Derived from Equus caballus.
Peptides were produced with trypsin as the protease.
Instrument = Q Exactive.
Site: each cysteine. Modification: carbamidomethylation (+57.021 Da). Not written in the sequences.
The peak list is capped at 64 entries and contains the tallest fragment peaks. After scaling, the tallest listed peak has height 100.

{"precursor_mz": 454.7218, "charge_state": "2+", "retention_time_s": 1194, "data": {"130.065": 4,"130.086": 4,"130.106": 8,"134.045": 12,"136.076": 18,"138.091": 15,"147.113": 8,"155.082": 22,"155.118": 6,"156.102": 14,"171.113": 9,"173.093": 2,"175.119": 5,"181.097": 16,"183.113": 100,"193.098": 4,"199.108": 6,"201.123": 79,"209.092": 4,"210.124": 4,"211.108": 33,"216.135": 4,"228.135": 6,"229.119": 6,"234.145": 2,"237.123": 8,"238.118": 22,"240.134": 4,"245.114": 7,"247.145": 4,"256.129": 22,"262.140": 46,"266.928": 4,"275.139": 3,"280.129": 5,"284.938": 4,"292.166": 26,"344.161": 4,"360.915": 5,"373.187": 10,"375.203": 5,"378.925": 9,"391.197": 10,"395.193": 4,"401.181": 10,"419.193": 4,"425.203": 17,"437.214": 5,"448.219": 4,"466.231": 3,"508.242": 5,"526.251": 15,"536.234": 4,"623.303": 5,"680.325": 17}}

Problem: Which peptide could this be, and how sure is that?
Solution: EVGPTYKD
ID confidence: secure, 99%
Lower-ranked matches: none in contention

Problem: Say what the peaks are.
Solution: 134.05 is y1+ +D | 262.14 is y2+ +K | 425.20 is y3+ +Y | 526.25 is y4+ +T | 623.30 is y5+ +P | 680.33 is y6+ +G | 229.12 is b2+ +EV | 245.11 is y2-NH3+ | 508.24 is y4-H2O+ | 211.11 is b2-H2O+ | 466.23 is b5-H2O+ | 201.12 is a2+ | 238.12 is internal GPT-H2O | 256.13 is internal GPT | 419.19 is internal GPTY | 136.08 is imm. Y